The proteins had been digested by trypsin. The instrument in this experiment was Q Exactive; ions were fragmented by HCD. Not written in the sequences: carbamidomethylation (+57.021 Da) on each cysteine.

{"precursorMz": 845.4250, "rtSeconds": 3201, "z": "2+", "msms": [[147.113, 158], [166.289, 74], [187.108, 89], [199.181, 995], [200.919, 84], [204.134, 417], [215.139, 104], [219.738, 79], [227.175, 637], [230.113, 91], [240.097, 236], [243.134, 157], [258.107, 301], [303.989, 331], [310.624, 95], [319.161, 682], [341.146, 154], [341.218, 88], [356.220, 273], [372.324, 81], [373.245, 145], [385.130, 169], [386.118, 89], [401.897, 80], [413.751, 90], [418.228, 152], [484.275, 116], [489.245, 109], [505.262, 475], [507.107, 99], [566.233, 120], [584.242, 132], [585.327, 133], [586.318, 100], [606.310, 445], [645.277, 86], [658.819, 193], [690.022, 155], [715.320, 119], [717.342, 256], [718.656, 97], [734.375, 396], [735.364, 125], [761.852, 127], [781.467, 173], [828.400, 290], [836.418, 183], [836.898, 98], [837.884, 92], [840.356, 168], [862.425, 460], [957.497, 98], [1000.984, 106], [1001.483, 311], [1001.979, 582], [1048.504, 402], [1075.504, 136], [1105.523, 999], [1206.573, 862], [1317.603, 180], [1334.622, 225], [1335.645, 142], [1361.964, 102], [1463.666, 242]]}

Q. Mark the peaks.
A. 147.113 y1+ +K; 204.134 y2+ +G; 319.161 y3+ +D; 418.228 y4+ +V; 505.262 y5+ +S; 606.310 y6+ +T; 734.375 y7+ +Q; 862.425 y8+ +Q; 1048.504 y9+ +W; 1105.523 y10+ +G; 1206.573 y11+ +T; 1334.622 y12+ +Q; 1463.666 y13+ +E; 227.175 b2+ +LL; 356.220 b3+ +E; 484.275 b4+ +Q; 585.327 b5+ +T; 187.108 y2-NH3+; 717.342 y7-NH3+; 1317.603 y12-NH3+; 658.819 y12-H2O++; 199.181 a2+; 836.418 parent-H2O++; 215.139 internal LE-CO; 230.113 internal QT; 240.097 internal EQ-H2O; 243.134 internal LE; 258.107 internal EQ

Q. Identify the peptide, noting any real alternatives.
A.
#1 LLEQTGWQQTSVDGK, 99%

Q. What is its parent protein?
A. Interferon regulatory factor 1 (IRF1, Q3SZP0), residues 241 to 255.

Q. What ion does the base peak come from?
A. m/z 1105.523 is y10+: the last 10 residues (GWQQTSVDGK), charge 1+.